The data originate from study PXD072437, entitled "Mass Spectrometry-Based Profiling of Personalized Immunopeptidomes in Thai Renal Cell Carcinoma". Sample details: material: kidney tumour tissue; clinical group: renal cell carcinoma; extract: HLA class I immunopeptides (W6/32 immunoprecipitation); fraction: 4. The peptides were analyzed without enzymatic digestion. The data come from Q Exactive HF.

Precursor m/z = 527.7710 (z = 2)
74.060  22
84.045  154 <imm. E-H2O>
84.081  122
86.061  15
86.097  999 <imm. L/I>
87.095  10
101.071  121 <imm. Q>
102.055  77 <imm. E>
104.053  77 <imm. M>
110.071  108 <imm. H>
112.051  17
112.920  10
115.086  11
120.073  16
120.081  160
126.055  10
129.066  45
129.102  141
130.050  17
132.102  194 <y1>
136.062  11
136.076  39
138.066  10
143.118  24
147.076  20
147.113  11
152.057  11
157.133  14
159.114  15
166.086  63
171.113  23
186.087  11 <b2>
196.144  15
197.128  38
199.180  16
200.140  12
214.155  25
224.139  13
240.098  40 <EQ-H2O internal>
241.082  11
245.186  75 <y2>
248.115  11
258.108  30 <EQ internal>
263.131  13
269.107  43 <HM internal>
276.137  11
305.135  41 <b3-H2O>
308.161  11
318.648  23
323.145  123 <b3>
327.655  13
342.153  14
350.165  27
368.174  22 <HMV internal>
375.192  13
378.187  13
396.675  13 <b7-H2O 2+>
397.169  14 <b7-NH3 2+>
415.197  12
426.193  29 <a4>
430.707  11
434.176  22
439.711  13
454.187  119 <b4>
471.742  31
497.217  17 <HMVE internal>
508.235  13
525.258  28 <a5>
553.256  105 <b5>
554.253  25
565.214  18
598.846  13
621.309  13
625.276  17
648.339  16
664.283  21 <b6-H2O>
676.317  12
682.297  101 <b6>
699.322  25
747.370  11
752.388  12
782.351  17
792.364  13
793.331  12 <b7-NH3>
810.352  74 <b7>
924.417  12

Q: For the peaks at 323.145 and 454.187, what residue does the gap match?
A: Observed 131.042, residue mass 131.040, matched to methionine (M).

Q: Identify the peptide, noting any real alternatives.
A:
- GQHMVEQLL (confident, 99%)

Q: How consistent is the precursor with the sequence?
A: Using the theoretical m/z of 527.7711, one obtains an error of -0.3 ppm.